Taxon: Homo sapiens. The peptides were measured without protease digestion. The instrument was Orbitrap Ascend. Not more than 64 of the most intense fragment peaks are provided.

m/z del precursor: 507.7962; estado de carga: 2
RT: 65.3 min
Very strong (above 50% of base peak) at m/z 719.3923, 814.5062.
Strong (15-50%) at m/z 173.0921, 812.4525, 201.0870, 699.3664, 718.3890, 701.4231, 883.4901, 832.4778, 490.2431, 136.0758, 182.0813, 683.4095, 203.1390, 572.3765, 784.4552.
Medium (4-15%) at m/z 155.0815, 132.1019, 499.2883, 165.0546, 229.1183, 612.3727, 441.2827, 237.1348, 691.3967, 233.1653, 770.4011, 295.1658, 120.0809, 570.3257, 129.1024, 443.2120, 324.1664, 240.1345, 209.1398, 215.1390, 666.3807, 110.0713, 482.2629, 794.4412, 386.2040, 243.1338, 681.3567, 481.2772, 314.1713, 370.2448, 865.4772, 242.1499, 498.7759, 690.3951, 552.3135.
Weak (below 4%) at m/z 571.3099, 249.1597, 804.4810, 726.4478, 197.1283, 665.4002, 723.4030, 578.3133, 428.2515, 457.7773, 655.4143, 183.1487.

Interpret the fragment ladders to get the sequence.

For precursor m/z 507.7962 and charge 2+: neutral mass 1013.578 Da.

y series | from C-terminus | start H2O + H+ (19.018):
y1 132.1019: +113.0841 = L/I
y2 203.1390: +71.0371 = A
y? 572.3765: +369.2375 = a gap of unknown composition
y? 701.4231: +129.0466 = E
y? 814.5062: +113.0831 = L/I
The last y ion falls 200.08 short of MH+, which corresponds to a gap that fits A + E, or C + P (order open)

b series from the N-terminal end, starting value H+ (1.007):
b2 201.0870: +200.0797 = a gap that fits A + E, or C + P (order open)
b3 314.1713: +113.0843 = L/I
b4 443.2120: +129.0407 = E
b5 571.3099: +128.0979 = K
b6 699.3664: +128.0565 = Q
b7 812.4525: +113.0861 = L/I
b8 883.4901: +71.0376 = A
Delta (MH+ - H2O - last b): 113.08 = L/I

Partial sequence: [200.0797 Da]LEKQLAL. L stands for leucine or isoleucine, which have the same mass.

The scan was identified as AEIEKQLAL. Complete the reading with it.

AE weighs 200.080, for the gap of 200.0797.
Whole peptide: calculated 1013.576 Da, measured 1013.578.

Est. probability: 99%
Fragment ions: 814.5062 = y7; 173.0921 = a2; 812.4525 = b7; 201.0870 = b2; 699.3664 = b6; 701.4231 = y6; 883.4901 = b8; 683.4095 = y6-H2O; 203.1390 = y2; 572.3765 = y5; 784.4552 = a7; 132.1019 = y1; 499.2883 = internal-IEKQ; 441.2827 = internal-KQLA; 443.2120 = b4; 215.1390 = internal-EI-CO; 794.4412 = b7-H2O; 386.2040 = internal-EKQ; 243.1338 = internal-EI; 681.3567 = b6-H2O; 314.1713 = b3; 370.2448 = internal-KQL; 865.4772 = b8-H2O; 242.1499 = internal-QL; 571.3099 = b5